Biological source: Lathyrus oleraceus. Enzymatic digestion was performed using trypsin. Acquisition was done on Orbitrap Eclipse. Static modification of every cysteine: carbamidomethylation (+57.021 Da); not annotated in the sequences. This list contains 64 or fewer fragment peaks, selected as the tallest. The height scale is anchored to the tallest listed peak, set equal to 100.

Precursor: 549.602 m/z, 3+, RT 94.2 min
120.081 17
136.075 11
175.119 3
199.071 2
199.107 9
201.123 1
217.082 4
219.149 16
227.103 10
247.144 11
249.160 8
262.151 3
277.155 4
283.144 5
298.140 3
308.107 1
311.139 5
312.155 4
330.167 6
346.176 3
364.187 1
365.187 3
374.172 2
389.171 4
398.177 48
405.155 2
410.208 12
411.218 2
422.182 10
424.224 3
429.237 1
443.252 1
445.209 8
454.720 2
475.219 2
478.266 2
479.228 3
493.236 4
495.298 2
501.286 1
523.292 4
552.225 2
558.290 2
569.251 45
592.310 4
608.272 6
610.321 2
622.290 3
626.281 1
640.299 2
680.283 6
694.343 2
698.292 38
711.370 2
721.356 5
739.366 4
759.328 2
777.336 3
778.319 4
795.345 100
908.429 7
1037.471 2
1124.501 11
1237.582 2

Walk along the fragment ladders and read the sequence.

The precursor m/z of 549.602 at charge 3+ translates to a neutral mass of 1645.784 Da.

For the y series, read from the C-terminus and start from water plus a proton (19.018):
y1 175.119: +156.101 = R
y2 262.151: +87.032 = S
y3 422.182: +160.031 = C(+57.02)
y4 569.251: +147.069 = F
y5 698.292: +129.041 = E
y6 795.345: +97.053 = P
y7 908.429: +113.084 = L/I
y8 1037.471: +129.042 = E
y9 1124.501: +87.030 = S
y10 1237.582: +113.081 = L/I
From the last y ion up to MH+: 409.21 = residues left unassigned

From the N-terminus, the b series, with one proton (1.007) as its origin:
b2 247.144: +246.137 = possibly F + V (order not shown)
b3 410.208: +163.064 = Y
b4 523.292: +113.084 = L/I
b5 610.321: +87.029 = S
b6 739.366: +129.045 = E

That gives [246.137 Da]YLSELPEFCSR; these steps do not settle the rest. Each L may be isoleucine.

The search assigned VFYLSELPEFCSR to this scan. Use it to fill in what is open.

246.137 Da is VF, whose residues add up to 246.137.
Its calculated mass is 1645.781 Da, and the precursor gives 1645.784.

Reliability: 0.99
Peak labels: {"120.081": "imm F", "136.075": "imm Y", "175.119": "y1", "199.071": "int. SE-H2O", "199.107": "int. PE-CO", "201.123": "int. LS", "217.082": "int. SE", "219.149": "a2", "227.103": "int. PE", "247.144": "b2", "249.160": "int. YL-CO", "262.151": "y2", "277.155": "int. YL", "283.144": "int. FY-CO", "308.107": "int. FC", "311.139": "int. FY", "312.155": "int. LSE-H2O", "330.167": "int. LSE", "346.176": "int. YLS-H2O", "364.187": "int. YLS", "374.172": "int. PEF", "389.171": "y6-H2O++", "398.177": "y6++", "405.155": "y3-NH3", "410.208": "b3", "422.182": "y3", "424.224": "int. FYL", "443.252": "int. LSEL", "454.720": "y7++", "495.298": "a4", "523.292": "b4", "552.225": "y4-NH3", "569.251": "y4", "592.310": "b5-H2O", "610.321": "b5", "680.283": "y5-H2O", "698.292": "y5", "711.370": "a6", "721.356": "b6-H2O", "739.366": "b6", "777.336": "y6-H2O", "778.319": "y6-NH3", "795.345": "y6", "908.429": "y7", "1037.471": "y8", "1124.501": "y9", "1237.582": "y10"}